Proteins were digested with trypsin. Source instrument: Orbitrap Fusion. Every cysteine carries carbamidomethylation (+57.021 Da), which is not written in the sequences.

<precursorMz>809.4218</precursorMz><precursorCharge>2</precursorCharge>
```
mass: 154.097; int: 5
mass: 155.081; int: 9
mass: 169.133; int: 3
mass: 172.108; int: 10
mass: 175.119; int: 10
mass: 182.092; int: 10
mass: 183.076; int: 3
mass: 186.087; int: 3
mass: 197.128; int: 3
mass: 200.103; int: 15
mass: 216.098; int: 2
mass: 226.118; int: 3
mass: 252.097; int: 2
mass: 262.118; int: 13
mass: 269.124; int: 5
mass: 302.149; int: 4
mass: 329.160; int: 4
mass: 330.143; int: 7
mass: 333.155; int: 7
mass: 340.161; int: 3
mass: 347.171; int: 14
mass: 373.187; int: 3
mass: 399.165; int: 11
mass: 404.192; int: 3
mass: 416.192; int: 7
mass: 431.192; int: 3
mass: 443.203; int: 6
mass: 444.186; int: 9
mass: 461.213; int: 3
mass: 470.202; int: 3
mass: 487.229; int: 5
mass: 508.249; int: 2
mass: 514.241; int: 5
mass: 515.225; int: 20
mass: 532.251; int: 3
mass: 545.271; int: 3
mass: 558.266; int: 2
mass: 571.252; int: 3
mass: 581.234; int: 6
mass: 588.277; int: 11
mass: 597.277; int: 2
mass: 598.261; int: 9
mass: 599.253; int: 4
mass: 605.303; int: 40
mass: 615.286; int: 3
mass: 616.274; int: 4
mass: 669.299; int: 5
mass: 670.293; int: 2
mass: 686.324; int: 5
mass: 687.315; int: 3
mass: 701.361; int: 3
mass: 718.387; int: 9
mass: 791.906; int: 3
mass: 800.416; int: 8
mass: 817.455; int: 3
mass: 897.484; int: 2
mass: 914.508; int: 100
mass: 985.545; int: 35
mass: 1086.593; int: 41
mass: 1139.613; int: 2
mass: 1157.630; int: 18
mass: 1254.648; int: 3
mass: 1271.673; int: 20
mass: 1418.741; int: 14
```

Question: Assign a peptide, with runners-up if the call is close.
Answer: QAFNATAPVLPGFER [confident, 99%]

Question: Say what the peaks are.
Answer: 175.119 -> y_1 +R; 508.249 -> y_4 +GFE; 605.303 -> y_5 +P; 718.387 -> y_6 +L; 817.455 -> y_7 +V; 914.508 -> y_8 +P; 985.545 -> y_9 +A; 1086.593 -> y_10 +T; 1157.630 -> y_11 +A; 1271.673 -> y_12 +N; 1418.741 -> y_13 +F; 200.103 -> b_2 +QA; 347.171 -> b_3 +F; 461.213 -> b_4 +N; 532.251 -> b_5 +A; 588.277 -> y_5-NH3; 701.361 -> y_6-NH3; 897.484 -> y_8-NH3; 1139.613 -> y_11-H2O; 1254.648 -> y_12-NH3; 182.092 -> b_2-H2O; 183.076 -> b_2-NH3; 329.160 -> b_3-H2O; 330.143 -> b_3-NH3; 443.203 -> b_4-H2O; 444.186 -> b_4-NH3; 514.241 -> b_5-H2O; 515.225 -> b_5-NH3; 615.286 -> b_6-H2O; 616.274 -> b_6-NH3; 686.324 -> b_7-H2O; 687.315 -> b_7-NH3; 172.108 -> a_2; 800.416 -> precursor-H2O++; 155.081 -> internal PG; 169.133 -> internal PV-CO; 186.087 -> internal NA; 197.128 -> internal PV; 262.118 -> internal FN; 302.149 -> internal PGF; 333.155 -> internal AFN; 404.192 -> internal AFNA; 431.192 -> internal PGFE

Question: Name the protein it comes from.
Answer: Protein-L-isoaspartate O-methyltransferase (pcm-1, Q5LU20, Ruegeria pomeroyi), residues 197 to 211.

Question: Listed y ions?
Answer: y1, y4, y5, y6, y7, y8, y9, y10, y11, y12 and y13.

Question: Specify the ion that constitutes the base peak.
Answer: At m/z 914.508: y_8, corresponding to the last 8 residues (PVLPGFER), charge 1+.

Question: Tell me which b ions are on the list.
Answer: b2, b3, b4 and b5.